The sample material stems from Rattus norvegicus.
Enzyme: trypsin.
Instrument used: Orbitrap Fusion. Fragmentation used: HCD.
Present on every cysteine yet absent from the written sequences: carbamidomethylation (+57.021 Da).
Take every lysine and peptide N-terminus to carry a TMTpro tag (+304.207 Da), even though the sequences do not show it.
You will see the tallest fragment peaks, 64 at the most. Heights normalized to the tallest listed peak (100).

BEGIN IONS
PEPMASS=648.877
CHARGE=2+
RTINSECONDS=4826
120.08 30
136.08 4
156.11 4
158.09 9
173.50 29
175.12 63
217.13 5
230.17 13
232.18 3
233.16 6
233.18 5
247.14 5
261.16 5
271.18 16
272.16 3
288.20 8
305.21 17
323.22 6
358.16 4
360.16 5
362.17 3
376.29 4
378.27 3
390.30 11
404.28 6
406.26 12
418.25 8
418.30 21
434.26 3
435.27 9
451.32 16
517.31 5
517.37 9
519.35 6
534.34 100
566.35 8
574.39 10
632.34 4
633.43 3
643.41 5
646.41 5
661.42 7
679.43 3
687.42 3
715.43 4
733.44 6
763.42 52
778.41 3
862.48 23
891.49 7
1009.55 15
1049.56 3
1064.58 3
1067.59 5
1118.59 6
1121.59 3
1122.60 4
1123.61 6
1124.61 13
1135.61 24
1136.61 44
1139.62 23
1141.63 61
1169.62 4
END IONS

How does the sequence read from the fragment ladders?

Given a precursor m/z of 648.877 and a charge of 2+, the neutral mass equals 1295.739 Da.

Beginning at water plus a proton (19.018), read the y ions from the C-terminus:
y1 175.12: +156.10 = R
y2 288.20: +113.08 = L/I
y3 435.27: +147.07 = F
y4 534.34: +99.07 = V
y6 778.41: +244.07 = a gap that may be D + E, or M(+15.99) + P (this step gives no order)
y7 891.49: +113.08 = L/I
From the final y ion to the full peptide (MH+): 405.26 = T with the terminal +304.21

b ladder as read from the N-terminus, with a proton (1.007) as the base:
b1 406.26: +405.25 = T with the terminal +304.21
b2 519.35: +113.09 = L/I
b4 763.42: +244.07 = a gap that may be D + E, or M(+15.99) + P (this step gives no order)
b5 862.48: +99.06 = V
b6 1009.55: +147.07 = F
Final b -> MH+ less water: 269.19 = a gap that may be L/I + R (this step gives no order)

That gives TL[244.07 Da]VFLR; these steps do not settle the rest. L stands for leucine or isoleucine, which have the same mass.

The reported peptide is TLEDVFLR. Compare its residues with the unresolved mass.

The gap of 244.07 is ED, calculated 244.070.
The peptide's calculated mass is 1295.741 Da.

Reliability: almost certain, 99%
Fragment annotation:
- 534.34: y4
- 175.12: y1
- 763.42: b4
- 120.08: imm(F)
- 862.48: b5
- 305.21: intact tag
- 271.18: y2-NH3
- 1009.55: b6
- 406.26: b1
- 158.09: y1-NH3
- 435.27: y3
- 288.20: y2
- 418.25: y3-NH3
- 891.49: y7
- 519.35: b2
- 233.16: internal-FL-CO
- 247.14: internal-VF
- 261.16: internal-FL
- 517.31: y4-NH3
- 632.34: y5-NH3
- 358.16: internal-LED
- 362.17: internal-DVF
- 378.27: a1
- 778.41: y6